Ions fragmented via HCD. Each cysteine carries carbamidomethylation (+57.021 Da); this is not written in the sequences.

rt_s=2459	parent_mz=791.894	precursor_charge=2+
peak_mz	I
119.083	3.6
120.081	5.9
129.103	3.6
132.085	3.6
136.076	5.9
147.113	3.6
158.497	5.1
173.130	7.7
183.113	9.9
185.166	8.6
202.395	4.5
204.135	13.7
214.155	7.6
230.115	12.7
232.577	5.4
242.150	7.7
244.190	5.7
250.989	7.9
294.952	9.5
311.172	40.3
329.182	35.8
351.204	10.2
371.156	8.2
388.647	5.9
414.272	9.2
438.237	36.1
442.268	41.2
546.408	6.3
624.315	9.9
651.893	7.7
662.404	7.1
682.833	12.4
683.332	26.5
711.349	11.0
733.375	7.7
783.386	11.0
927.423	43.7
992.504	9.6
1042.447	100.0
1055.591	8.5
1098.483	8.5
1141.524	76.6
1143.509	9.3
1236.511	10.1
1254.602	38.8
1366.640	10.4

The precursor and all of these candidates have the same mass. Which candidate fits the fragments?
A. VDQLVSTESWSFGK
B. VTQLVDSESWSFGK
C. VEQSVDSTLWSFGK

Best fit: B
The b and y ion matches total 6 for A, 12 for B and 5 for C.

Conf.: 0.99
Explained peaks: 147.113 y1 +K; 204.135 y2 +G; 351.204 y3 +F; 438.237 y4 +S; 624.315 y5 +W; 711.349 y6 +S; 927.423 y8 +SE; 1042.447 y9 +D; 1141.524 y10 +V; 1254.602 y11 +L; 329.182 b3 +VTQ; 442.268 b4 +L; 129.103 y1-H2O; 682.833 y12-H2O++; 183.113 b2-H2O; 311.172 b3-H2O; 173.130 a2; 414.272 a4; 783.386 prec-NH3++; 214.155 int(QL-CO); 230.115 int(TQ); 242.150 int(QL); 120.081 Imm-F